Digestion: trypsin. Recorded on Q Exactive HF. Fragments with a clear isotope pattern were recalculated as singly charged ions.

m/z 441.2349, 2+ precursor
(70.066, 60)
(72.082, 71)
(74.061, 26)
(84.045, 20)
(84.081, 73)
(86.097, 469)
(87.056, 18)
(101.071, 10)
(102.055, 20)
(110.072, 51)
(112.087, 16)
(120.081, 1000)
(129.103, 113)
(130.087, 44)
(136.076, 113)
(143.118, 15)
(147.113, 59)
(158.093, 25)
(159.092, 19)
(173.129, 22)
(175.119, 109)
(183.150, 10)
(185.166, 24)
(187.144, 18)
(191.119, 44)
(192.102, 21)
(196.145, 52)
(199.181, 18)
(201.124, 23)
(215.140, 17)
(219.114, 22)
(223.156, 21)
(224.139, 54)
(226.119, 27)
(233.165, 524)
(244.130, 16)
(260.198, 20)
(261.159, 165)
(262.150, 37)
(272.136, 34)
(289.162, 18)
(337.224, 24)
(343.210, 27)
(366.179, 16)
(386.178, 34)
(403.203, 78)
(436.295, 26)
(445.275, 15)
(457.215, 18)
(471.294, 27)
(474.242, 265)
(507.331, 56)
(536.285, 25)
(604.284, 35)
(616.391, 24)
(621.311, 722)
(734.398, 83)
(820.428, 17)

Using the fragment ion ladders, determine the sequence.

Taking the precursor at m/z 441.2349 with its charge of 2+, we get a neutral mass of 880.455 Da.

y series, reading in from the C-terminus, initial value water plus a proton (19.018):
y1 175.119: +156.101 = R
y2 289.162: +114.043 = N
y3 403.203: +114.041 = N
y4 474.242: +71.039 = A
y5 621.311: +147.069 = F
y6 734.398: +113.087 = L/I
Delta (MH+ - last y): 147.06 = F

The peptide that matches is FLFANNR, with a calculated mass of 880.456 Da. The steps do not tell L from I, so the letters chosen there are not shown by the ladders.

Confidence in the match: 0.99
Labelled peaks:
86.097	imm. L/I
87.056	imm. N
112.087	imm. R-NH3
120.081	imm. F
158.093	y1-NH3+
175.119	y1+
191.119	internal FA-CO
219.114	internal FA
233.165	a2+
261.159	b2+
272.136	y2-NH3+
289.162	y2+
386.178	y3-NH3+
403.203	y3+
457.215	y4-NH3+
474.242	y4+
604.284	y5-NH3+
621.311	y5+
734.398	y6+